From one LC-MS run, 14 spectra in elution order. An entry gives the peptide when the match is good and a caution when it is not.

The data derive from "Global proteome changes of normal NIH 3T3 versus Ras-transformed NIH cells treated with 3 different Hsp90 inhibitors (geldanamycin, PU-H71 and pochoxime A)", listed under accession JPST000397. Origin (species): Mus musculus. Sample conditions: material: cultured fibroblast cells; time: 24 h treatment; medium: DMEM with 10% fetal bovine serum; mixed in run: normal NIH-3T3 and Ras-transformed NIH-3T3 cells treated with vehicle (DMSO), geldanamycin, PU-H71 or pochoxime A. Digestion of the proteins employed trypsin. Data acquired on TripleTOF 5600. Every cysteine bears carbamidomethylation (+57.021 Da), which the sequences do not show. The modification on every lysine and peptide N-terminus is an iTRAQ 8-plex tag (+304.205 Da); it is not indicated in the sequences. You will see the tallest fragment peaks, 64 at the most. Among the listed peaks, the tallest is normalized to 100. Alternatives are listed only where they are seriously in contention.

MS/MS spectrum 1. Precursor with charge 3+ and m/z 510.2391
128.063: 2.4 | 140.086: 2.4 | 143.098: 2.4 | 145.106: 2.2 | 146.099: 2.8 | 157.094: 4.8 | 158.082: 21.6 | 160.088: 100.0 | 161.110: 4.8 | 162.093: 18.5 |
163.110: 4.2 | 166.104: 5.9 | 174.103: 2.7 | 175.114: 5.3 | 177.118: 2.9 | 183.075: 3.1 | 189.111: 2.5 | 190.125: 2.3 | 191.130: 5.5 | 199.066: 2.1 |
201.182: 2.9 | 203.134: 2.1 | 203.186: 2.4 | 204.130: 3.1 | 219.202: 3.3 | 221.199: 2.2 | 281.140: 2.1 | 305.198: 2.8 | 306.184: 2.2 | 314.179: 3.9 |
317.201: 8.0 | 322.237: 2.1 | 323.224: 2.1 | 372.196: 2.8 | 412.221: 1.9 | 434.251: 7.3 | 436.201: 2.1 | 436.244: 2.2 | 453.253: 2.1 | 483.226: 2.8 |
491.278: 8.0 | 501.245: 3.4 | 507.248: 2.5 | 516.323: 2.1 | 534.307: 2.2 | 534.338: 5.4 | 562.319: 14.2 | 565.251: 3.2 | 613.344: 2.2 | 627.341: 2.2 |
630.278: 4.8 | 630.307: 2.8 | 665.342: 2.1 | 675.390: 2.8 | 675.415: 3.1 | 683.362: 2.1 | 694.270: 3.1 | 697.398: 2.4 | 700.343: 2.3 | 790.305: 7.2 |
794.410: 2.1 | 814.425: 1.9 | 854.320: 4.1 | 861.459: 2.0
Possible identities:
#1 EGALCEENM[Oxidation]R, good, 90%
Fragment annotation:
- y3, 436.20
- y4, 565.25
- y5, 694.27
- y6, 854.32
- b1, 434.25
- b2, 491.28
- b3, 562.32
- b4, 675.39
- y4-CH4SO, 501.25

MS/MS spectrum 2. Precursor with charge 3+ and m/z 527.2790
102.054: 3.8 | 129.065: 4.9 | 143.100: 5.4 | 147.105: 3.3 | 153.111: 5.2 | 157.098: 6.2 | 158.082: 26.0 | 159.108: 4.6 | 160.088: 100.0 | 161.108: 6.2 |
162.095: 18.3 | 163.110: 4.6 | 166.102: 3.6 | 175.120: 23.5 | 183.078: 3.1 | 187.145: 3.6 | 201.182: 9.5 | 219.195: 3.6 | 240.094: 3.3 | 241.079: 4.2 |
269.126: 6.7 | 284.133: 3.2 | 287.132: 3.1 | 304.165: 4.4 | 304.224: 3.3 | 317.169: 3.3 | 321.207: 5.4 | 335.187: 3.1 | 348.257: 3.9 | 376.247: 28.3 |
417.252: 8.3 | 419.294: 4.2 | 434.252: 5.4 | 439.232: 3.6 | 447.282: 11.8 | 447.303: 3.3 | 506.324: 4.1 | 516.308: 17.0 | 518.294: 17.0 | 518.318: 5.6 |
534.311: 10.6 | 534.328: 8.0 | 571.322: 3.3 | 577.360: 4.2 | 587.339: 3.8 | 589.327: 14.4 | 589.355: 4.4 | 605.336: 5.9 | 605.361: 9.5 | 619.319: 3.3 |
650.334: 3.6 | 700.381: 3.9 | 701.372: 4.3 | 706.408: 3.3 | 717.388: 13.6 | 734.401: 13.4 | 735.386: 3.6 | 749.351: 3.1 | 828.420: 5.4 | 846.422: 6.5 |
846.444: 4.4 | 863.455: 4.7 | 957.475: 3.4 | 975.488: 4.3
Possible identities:
#1 AASAEEQATIER, firm, 99%
Fragment annotation:
- y1, 175.12
- y2, 304.17
- y3, 417.25
- y4, 518.29
- y5, 589.33
- y6, 717.39
- y7, 846.42
- y8, 975.49
- b1, 376.25
- b2, 447.28
- b3, 534.31
- b4, 605.36
- b5, 734.40
- b6, 863.46
- y2-NH3, 287.13
- y5-H2O, 571.32
- y7-H2O, 828.42
- y8-H2O, 957.48
- b3-H2O, 516.31
- b4-H2O, 587.34
- a1, 348.26
- a2, 419.29
- a3, 506.32
- a4, 577.36
- a5, 706.41
- imm(E), 102.05

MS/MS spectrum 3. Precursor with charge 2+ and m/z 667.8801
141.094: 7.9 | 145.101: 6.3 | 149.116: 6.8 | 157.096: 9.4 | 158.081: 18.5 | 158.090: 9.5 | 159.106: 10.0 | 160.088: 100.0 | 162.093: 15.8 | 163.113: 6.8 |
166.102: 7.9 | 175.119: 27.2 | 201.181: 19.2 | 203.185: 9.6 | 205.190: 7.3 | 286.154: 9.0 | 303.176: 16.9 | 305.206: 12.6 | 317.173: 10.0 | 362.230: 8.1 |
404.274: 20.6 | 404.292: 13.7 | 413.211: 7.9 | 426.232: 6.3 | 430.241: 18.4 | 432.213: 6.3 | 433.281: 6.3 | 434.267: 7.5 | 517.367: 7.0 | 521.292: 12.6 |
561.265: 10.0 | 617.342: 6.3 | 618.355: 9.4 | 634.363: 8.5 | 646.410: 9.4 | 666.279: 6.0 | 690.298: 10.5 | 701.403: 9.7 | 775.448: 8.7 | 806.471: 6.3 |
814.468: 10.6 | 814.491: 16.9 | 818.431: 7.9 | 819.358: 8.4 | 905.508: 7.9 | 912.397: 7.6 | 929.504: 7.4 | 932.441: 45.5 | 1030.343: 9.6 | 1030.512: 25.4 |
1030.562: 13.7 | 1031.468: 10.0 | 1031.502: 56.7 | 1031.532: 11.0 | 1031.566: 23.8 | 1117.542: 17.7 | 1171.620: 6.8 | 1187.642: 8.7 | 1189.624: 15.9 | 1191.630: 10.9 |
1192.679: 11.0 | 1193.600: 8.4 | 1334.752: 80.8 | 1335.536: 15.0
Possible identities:
#1 TDLTAVPASR, good, 90%
Fragment annotation:
- y1, 175.12
- y4, 430.24
- y7, 701.40
- y8, 814.47
- y9, 929.50
- b2, 521.29
- b3, 634.36
- b5, 806.47
- b6, 905.51
- y1-NH3, 158.09
- y4-NH3, 413.21
- precursor, 1334.75

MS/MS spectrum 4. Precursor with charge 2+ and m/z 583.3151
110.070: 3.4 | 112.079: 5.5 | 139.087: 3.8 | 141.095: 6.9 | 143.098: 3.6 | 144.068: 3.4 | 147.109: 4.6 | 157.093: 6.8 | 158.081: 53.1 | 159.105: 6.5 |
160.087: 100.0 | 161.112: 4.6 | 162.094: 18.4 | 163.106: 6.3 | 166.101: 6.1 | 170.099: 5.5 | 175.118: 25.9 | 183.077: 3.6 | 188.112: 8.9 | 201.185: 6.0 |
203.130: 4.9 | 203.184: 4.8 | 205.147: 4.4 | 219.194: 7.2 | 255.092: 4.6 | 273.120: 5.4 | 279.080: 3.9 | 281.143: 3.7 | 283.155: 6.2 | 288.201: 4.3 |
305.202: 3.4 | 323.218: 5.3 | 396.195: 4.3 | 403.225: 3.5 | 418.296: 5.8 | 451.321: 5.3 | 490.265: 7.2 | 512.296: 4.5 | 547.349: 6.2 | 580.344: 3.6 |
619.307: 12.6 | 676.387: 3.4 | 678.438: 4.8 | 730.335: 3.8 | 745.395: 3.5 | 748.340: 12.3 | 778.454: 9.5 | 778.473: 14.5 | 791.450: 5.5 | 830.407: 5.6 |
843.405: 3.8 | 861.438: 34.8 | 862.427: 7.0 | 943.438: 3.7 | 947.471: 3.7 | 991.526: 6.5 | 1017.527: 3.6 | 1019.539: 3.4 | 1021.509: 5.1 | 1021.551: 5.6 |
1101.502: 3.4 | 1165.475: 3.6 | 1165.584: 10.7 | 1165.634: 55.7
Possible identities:
#1 IEESIDR, good, 95%
Fragment annotation:
- y1, 175.12
- y3, 403.23
- y4, 490.27
- y5, 619.31
- y6, 748.34
- b1, 418.30
- b2, 547.35
- b3, 676.39
- b6, 991.53
- y2-NH3, 273.12
- y6-H2O, 730.34
- b4-H2O, 745.40
- precursor, 1165.63

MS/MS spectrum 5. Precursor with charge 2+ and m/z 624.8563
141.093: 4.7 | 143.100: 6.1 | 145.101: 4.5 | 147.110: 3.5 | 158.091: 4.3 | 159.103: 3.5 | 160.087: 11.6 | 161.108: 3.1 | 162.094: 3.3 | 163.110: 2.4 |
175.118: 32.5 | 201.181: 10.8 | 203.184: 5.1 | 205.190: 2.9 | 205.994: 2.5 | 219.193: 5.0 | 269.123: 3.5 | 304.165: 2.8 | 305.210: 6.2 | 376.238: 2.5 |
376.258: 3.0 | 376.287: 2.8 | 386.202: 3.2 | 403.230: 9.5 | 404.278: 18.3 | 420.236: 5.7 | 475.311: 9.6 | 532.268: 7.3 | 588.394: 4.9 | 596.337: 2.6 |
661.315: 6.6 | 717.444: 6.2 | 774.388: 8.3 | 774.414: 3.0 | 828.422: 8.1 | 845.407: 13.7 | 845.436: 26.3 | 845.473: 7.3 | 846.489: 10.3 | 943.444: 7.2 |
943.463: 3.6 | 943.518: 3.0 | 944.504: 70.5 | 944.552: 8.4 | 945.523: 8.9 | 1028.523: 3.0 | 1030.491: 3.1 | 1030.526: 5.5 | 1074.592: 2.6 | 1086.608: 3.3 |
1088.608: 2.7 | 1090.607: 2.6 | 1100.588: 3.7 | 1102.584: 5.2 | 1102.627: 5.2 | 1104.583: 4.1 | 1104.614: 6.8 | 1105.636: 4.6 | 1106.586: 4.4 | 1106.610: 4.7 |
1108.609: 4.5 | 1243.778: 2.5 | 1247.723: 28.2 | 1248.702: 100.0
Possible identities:
#1 VALEEVER, firm, 99%
Fragment annotation:
- y1, 175.12
- y2, 304.17
- y3, 403.23
- y4, 532.27
- y5, 661.32
- y6, 774.39
- y7, 845.44
- b1, 404.28
- b2, 475.31
- b3, 588.39
- b4, 717.44
- b5, 846.49
- b7, 1074.59
- y1-NH3, 158.09
- y3-NH3, 386.20
- y7-NH3, 828.42
- a1, 376.29
- precursor, 1248.70
- tag ion, 305.21

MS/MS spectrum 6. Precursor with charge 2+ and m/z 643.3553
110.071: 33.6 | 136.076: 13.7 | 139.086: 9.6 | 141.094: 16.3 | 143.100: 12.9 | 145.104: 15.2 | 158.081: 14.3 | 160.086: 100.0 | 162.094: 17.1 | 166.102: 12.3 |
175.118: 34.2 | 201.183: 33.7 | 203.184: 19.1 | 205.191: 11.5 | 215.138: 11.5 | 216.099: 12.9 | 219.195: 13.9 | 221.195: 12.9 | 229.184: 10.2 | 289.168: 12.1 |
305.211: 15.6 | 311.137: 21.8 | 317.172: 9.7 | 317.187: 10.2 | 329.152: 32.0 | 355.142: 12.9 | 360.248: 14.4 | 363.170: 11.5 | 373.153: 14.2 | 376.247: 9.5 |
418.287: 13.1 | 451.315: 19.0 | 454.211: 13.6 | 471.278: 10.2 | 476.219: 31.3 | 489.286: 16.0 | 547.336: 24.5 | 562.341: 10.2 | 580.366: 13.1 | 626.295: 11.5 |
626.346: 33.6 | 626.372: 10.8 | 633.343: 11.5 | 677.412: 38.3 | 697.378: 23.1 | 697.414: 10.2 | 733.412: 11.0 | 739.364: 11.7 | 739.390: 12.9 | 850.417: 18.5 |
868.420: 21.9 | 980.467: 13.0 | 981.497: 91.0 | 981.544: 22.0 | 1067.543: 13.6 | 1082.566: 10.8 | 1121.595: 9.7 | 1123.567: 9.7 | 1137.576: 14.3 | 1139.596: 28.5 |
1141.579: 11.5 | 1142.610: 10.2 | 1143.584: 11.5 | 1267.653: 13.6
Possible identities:
#1 LELYSSNR, fair, 70%
Fragment annotation:
- y1, 175.12
- y5, 626.30
- y6, 739.36
- y7, 868.42
- b1, 418.29
- b2, 547.34
- y7-H2O, 850.42
- imm(Y), 136.08
- tag ion, 305.21

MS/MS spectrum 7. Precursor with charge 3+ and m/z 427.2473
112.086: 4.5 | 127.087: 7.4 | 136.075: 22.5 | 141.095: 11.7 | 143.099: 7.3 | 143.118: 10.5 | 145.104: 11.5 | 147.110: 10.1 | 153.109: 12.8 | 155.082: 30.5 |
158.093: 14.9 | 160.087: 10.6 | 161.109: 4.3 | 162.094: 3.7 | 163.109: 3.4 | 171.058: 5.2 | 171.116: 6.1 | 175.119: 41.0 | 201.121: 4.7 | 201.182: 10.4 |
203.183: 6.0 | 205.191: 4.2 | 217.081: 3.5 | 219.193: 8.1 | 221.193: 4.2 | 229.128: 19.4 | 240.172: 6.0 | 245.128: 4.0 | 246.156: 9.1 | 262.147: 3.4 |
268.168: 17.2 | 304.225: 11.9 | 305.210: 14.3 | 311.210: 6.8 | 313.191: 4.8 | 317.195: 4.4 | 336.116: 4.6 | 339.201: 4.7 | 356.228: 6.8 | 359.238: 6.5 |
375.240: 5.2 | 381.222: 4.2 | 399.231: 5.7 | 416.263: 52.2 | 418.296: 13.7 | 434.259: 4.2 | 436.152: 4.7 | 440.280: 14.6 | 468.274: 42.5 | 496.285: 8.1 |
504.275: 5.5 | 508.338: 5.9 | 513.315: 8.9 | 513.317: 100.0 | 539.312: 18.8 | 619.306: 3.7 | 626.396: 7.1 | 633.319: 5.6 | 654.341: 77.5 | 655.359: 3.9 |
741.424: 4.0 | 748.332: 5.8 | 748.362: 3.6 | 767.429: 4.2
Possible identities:
#1 YADLPGIAR, firm, 99%
Fragment annotation:
- y1, 175.12
- y2, 246.16
- y3, 359.24
- y4, 416.26
- y5, 513.32
- y6, 626.40
- y7, 741.42
- b1, 468.27
- b2, 539.31
- b3, 654.34
- b4, 767.43
- y1-NH3, 158.09
- y2-NH3, 229.13
- y4-NH3, 399.23
- y5-NH3, 496.29
- a1, 440.28
- PG-CO internal, 127.09
- PG internal, 155.08
- LPG internal, 268.17
- PGIA internal, 339.20
- imm(R-NH3), 112.09
- imm(Y), 136.08
- tag ion, 305.21

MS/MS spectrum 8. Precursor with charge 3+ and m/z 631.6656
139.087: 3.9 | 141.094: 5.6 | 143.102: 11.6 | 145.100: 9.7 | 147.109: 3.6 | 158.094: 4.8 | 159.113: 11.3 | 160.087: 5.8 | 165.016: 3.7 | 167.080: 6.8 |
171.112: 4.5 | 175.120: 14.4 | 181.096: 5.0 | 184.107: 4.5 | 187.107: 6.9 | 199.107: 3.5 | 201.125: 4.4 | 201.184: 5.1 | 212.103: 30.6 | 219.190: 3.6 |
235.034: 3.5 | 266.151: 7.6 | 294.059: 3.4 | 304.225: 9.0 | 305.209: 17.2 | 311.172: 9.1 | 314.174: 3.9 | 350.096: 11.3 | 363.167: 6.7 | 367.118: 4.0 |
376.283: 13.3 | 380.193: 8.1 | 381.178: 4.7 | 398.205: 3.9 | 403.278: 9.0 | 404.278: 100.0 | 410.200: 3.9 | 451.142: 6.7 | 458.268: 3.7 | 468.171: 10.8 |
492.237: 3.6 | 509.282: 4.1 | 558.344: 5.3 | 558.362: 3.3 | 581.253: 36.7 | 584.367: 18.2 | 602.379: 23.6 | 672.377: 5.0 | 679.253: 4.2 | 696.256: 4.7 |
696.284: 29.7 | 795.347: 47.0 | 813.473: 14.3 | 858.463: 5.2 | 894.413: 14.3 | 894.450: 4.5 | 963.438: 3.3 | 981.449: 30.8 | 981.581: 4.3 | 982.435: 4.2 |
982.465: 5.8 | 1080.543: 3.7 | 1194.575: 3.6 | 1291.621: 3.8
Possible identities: unidentified

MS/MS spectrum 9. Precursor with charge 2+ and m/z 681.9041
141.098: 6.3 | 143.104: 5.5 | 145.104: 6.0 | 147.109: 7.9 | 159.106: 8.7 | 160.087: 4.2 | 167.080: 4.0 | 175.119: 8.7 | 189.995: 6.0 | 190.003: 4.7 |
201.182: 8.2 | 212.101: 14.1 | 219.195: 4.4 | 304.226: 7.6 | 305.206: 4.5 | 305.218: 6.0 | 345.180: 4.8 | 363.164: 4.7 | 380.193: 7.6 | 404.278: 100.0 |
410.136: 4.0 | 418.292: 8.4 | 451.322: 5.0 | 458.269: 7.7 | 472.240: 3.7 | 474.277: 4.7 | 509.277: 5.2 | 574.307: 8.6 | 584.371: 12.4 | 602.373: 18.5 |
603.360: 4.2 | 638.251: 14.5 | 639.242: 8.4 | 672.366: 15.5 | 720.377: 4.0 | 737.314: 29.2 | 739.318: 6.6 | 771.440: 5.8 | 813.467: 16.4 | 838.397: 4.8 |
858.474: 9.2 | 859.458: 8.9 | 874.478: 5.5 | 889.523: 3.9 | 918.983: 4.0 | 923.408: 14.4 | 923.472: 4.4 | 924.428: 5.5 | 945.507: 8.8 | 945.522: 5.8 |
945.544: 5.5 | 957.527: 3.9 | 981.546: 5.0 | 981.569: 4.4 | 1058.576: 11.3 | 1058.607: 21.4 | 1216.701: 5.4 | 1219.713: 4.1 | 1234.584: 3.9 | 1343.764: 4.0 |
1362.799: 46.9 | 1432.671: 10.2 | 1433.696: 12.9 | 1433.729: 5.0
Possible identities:
#1 LATAVEIWR, good, 90%
Fragment annotation:
- y1, 175.12
- y3, 474.28
- y7, 874.48
- y8, 945.52
- b1, 418.29
- b6, 889.52
- precursor, 1362.80

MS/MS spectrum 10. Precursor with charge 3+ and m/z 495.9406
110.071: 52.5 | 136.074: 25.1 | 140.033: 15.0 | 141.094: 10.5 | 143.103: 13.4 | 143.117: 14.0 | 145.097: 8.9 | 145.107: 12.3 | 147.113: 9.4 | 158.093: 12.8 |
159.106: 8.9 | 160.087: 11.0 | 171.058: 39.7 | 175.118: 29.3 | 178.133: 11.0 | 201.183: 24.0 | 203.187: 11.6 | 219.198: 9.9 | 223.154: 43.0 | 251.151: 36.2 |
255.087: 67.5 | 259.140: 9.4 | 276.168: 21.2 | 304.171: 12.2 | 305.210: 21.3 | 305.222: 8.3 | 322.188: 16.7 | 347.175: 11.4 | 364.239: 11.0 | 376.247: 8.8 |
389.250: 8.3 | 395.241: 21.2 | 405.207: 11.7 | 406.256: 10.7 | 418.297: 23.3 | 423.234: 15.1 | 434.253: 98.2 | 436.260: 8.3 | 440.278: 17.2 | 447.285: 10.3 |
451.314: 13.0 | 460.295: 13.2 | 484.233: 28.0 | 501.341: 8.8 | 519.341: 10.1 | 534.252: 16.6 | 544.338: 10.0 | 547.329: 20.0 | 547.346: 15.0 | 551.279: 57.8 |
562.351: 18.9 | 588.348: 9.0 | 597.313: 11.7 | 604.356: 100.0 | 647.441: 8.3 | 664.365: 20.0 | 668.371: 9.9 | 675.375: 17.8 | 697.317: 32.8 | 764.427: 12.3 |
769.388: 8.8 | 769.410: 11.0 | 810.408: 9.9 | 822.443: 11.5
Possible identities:
#1 MDLFSQALTR, firm, 99%
Fragment annotation:
- y1, 175.12
- y2, 276.17
- y3, 389.25
- y4, 460.30
- y5, 588.35
- y6, 675.38
- y7, 822.44
- b1, 436.26
- b2, 551.28
- b3, 664.37
- y1-NH3, 158.09
- y2-NH3, 259.14

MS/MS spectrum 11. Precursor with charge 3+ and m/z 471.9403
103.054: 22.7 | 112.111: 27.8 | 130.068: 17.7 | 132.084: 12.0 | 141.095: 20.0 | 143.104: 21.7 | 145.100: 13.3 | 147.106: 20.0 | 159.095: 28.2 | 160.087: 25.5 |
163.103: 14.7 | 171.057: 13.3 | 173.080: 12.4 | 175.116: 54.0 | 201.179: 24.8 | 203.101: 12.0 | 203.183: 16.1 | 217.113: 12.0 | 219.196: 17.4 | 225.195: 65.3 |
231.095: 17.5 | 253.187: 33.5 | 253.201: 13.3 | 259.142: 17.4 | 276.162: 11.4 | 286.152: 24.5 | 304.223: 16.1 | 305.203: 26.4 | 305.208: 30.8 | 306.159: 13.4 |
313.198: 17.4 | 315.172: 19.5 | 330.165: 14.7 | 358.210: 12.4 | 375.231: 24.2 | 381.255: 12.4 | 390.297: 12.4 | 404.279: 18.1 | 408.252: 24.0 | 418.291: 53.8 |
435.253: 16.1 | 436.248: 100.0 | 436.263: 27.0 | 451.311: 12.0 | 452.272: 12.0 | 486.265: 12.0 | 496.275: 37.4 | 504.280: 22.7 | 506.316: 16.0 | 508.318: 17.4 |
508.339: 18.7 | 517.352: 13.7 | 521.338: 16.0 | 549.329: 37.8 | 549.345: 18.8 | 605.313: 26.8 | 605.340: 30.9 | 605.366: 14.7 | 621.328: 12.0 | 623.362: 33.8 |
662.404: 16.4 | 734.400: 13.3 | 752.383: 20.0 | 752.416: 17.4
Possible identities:
#1 MLLFTEVTR, firm, 99%
Fragment annotation:
- y1, 175.12
- y2, 276.16
- y3, 375.23
- y4, 504.28
- y5, 605.31
- y6, 752.38
- b1, 436.25
- b2, 549.35
- b3, 662.40
- y2-NH3, 259.14
- y3-NH3, 358.21
- y4-H2O, 486.27
- a1, 408.25
- a2, 521.34
- TEV internal, 330.17
- tag ion, 305.21

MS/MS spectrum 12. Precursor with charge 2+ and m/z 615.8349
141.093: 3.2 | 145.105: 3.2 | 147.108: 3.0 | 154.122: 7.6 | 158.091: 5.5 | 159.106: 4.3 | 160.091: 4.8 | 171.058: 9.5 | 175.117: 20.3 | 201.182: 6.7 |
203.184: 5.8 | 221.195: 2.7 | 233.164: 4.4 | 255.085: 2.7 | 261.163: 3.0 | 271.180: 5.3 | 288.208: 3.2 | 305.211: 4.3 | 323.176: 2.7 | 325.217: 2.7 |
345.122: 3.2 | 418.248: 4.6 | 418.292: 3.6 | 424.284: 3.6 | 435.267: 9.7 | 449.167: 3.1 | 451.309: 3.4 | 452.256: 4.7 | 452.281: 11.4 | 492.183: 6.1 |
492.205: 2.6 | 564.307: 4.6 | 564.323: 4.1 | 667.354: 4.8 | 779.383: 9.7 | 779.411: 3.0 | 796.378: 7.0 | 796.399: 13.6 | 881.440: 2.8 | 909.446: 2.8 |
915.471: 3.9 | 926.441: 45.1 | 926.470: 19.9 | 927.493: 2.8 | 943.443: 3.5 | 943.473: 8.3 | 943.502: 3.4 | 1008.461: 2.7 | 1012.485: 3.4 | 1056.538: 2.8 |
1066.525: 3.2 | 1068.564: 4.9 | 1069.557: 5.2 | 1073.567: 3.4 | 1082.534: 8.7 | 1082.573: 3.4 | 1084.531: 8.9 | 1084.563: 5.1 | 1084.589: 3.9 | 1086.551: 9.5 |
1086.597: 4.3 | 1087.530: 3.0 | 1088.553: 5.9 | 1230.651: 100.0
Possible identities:
#1 M[Oxidation]ICAFLR, good, 95%
Fragment annotation:
- y1, 175.12
- y2, 288.21
- y3, 435.27
- y6, 779.41
- b1, 452.26
- b4, 796.40
- b5, 943.47
- b6, 1056.54
- y1-NH3, 158.09
- y2-NH3, 271.18
- y3-NH3, 418.25
- a5, 915.47
- precursor, 1230.65
- tag ion, 305.21

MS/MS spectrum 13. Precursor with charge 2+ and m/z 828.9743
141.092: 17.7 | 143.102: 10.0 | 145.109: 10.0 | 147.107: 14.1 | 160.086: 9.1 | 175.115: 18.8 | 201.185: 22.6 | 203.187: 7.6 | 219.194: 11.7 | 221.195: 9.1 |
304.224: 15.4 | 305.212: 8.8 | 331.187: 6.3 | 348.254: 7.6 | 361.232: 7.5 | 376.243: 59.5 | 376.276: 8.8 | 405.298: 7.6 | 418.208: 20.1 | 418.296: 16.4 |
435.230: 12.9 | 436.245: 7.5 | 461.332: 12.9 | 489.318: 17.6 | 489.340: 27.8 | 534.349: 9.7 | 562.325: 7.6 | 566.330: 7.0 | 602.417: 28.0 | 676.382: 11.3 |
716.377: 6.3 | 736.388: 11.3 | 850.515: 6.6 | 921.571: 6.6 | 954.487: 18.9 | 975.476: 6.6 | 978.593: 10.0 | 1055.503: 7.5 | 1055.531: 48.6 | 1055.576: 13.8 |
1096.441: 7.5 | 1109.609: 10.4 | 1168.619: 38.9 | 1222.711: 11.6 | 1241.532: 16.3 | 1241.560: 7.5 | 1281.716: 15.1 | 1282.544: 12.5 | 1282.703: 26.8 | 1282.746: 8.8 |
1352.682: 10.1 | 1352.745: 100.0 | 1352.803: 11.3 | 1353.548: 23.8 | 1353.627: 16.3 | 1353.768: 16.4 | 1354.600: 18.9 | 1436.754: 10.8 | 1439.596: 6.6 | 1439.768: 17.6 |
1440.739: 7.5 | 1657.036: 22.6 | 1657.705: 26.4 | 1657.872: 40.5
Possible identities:
#1 ALITFAGMIPYR, firm, 99%
Fragment annotation:
- y3, 435.23
- y6, 736.39
- y8, 954.49
- y9, 1055.53
- y10, 1168.62
- y11, 1281.72
- b1, 376.24
- b2, 489.34
- b3, 602.42
- b6, 921.57
- b7, 978.59
- b9, 1222.71
- y3-NH3, 418.21
- a1, 348.25
- a2, 461.33
- tag ion, 305.21

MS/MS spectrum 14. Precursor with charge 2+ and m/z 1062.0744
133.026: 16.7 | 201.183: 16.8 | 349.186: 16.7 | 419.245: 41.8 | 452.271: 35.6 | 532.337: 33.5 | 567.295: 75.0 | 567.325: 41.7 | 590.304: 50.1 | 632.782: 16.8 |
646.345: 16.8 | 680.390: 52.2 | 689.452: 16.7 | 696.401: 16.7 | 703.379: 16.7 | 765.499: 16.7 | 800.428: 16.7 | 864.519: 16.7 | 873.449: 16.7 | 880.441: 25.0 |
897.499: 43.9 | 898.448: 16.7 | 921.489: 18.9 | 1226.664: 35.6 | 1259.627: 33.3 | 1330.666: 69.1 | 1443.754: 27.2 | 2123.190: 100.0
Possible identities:
#1 FDLLATNFPPLPGSSSR, good, 90%
Fragment annotation:
- y3, 349.19
- y7, 703.38
- y8, 800.43
- y12, 1259.63
- y13, 1330.67
- y14, 1443.75
- b3, 680.39
- b5, 864.52
- b8, 1226.66
- y9-NH3, 880.44